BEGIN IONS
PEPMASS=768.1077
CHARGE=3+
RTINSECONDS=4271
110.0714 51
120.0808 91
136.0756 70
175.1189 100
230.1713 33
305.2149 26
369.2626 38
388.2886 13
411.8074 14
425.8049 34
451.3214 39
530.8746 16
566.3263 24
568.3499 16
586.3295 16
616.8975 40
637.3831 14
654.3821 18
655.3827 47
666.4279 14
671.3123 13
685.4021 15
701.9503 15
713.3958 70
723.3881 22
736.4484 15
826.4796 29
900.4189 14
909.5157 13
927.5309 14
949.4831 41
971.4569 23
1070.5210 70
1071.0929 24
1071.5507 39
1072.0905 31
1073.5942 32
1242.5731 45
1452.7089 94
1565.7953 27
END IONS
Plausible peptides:
- [TMTpro]-K[TMTpro]LPIGDVATQYFADR, probability 99%
Calculated monoisotopic mass: 2301.2978 Da
Precursor mass error: +1.5 ppm
Backbone bonds with an ion: 8 of 14
Peptide ends: one end was not made by the enzyme
Order taken from the database: P3-I4, G5-D6, T9-Q10, Y11-D14
Assignments: y1 at 175.1189 | y5 at 671.3123 | y7 at 900.4189 | y8 at 971.4569 | y9 at 1070.5210 | y11 at 1242.5731 | y13 at 1452.7089 | y14 at 1565.7953 | b1^2+ at 369.2626 | b2^2+ at 425.8049 | b4^2+ at 530.8746 | b6^2+ at 616.8975 | b7^2+ at 666.4279 | b8^2+ at 701.9503 | imm. F at 120.0808 | imm. Y at 136.0756 | tag ion at 305.2149

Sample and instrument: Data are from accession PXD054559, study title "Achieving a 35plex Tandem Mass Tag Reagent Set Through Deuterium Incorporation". Sample organism: Homo sapiens. The sample: material: cells. Proteins were cut into peptides with trypsin. Fragmentation | HCD.